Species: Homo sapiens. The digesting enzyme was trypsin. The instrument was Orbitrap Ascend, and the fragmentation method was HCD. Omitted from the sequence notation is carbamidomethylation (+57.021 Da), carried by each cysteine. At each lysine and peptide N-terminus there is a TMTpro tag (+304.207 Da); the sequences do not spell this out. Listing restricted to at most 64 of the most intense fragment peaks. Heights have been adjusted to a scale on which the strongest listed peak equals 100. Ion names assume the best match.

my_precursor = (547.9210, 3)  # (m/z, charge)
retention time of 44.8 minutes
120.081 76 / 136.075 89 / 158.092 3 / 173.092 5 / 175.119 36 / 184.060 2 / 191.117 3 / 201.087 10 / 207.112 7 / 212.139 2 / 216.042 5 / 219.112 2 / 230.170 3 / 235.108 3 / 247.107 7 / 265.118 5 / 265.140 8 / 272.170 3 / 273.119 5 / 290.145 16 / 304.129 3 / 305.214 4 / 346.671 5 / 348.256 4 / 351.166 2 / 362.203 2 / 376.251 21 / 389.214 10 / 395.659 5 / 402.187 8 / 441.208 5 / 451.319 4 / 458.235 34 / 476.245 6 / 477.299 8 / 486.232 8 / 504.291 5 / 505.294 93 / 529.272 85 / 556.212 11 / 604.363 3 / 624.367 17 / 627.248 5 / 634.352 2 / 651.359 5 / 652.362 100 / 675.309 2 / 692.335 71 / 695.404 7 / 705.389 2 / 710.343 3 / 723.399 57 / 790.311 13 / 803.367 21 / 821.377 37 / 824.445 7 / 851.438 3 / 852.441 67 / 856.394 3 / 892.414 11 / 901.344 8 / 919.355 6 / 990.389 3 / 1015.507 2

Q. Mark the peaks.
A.
| m/z | ion |
|---|---|
| 120.081 | immonium F |
| 136.075 | immonium Y |
| 158.092 | y1-NH3 |
| 173.092 | int AE-CO |
| 175.119 | y1 |
| 191.117 | int FA-CO |
| 201.087 | int AE |
| 207.112 | int YA-CO |
| 219.112 | int FA |
| 235.108 | int YA |
| 265.140 | y5-H3PO4++ |
| 273.119 | y2-NH3 |
| 290.145 | y2 |
| 305.214 | intact tag |
| 346.671 | y6-H3PO4++ |
| 348.256 | a1 |
| 376.251 | b1 |
| 389.214 | y3 |
| 395.659 | y6++ |
| 458.235 | y4-H3PO4 |
| 477.299 | a2 |
| 505.294 | b2 |
| 529.272 | y5-H3PO4 |
| 556.212 | y4 |
| 624.367 | a3 |
| 627.248 | y5 |
| 634.352 | b3-H2O |
| 652.362 | b3 |
| 692.335 | y6-H3PO4 |
| 695.404 | a4 |
| 705.389 | b4-H2O |
| 723.399 | b4 |
| 790.311 | y6 |
| 821.377 | y7-H3PO4 |
| 824.445 | a5 |
| 852.441 | b5 |
| 892.414 | y8-H3PO4 |
| 901.344 | y7-H2O |
| 919.355 | y7 |
| 990.389 | y8 |
| 1015.507 | b6 |

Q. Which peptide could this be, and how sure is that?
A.
1) AEFAEYAS[Phospho]VDR	confident, 99%

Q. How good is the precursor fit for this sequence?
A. Since the calculated m/z is 547.9209, the error works out to +0.2 ppm.

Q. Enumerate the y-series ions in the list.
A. y1, y2, y3, y4, y5, y6, y7 and y8.

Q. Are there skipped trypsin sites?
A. Count: 0.